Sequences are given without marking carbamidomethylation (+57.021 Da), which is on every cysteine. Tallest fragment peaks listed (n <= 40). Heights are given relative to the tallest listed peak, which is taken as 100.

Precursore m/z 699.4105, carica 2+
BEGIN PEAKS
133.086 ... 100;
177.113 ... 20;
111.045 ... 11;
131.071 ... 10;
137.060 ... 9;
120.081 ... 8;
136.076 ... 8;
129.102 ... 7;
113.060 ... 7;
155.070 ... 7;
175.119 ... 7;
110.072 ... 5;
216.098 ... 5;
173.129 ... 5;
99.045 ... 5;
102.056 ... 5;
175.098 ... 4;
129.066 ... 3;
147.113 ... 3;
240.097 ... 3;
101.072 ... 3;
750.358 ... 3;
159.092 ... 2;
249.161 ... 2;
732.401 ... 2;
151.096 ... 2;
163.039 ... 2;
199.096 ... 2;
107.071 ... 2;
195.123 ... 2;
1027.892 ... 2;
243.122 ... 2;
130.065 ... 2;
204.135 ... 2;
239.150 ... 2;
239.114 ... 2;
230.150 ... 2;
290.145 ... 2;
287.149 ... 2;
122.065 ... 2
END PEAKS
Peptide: no reliable match

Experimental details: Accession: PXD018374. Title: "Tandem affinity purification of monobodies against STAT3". The sample derives from Homo sapiens. Source instrument: Q Exactive.